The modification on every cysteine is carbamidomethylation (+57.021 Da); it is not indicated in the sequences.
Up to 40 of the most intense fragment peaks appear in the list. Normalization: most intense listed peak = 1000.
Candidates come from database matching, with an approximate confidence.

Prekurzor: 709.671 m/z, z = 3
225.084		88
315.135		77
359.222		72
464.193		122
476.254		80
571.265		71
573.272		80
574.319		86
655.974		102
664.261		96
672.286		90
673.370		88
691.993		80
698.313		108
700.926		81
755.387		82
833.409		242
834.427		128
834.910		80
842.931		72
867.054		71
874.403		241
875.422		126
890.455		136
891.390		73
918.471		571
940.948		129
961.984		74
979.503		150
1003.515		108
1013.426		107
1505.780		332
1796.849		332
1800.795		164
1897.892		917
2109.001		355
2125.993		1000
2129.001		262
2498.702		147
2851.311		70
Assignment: TQTMCGSVFIKPIEAECR (confidence 90%)
Modified residues: only the fixed ones; Theoretical neutral mass: 2125.9959 Da; Source protein: Dynein axonemal heavy chain 3 (Dnah3, Q8BW94); Location: 1017-1034; Organism: Mus musculus; Observed mass: 2125.991 Da; Order not fixed by the main ion series: T1-Q2, G6-K11, P12-A15, E16-R18
Peak labels:
464.19 → y3
833.41 → y14^2
874.40 → y7
940.95 → y16-NH3^2
1505.78 → y13
1796.85 → y15
1897.89 → y16

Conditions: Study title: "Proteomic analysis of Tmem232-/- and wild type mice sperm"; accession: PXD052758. organism=Mus musculus. Experimental condition: material: sperm from caudal epididymis; time: 8 weeks old; multiplexed genotypes: Tmem232 knockout and wild type. Proteolysis: trypsin. The measurements were made on timsTOF Pro. These are deconvoluted peaks, so an ion of higher charge, the precursor included, can appear at its 1+ m/z.